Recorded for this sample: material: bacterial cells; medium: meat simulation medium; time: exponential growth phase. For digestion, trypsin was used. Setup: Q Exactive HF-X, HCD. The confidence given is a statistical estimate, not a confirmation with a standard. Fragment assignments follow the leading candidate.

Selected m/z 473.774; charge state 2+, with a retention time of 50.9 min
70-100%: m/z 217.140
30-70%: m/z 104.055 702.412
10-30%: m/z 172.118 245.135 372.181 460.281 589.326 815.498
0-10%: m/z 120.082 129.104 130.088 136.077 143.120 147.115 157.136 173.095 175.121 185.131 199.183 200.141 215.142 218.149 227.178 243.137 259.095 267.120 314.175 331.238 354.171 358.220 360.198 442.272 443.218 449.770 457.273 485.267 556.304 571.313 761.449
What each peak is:
y1+ 147.115
y3+ 331.238
y4+ 460.281
y5+ 589.326
y6+ 702.412
y7+ 815.498
b2+ 245.135
b3+ 358.220
y1-H2O+ 129.104
y1-NH3+ 130.088
y2-H2O+ 200.141
y4-H2O+ 442.272
y5-H2O+ 571.313
a2+ 217.140
LA-CO internal 157.136
LA internal 185.131
LL-CO internal 199.183
LE-CO internal 215.142
LL internal 227.178
LE internal 243.137
EE internal 259.095
ELA internal 314.175
LEE-H2O internal 354.171
LEE internal 372.181
EELA internal 443.218
LLEE internal 485.267
imm. M 104.055
Match: MLLEELAK
ID confidence: confident
Theoretical neutral mass: 945.5205 Da; Explained intensity: 85%; Bond coverage: 6 of 7; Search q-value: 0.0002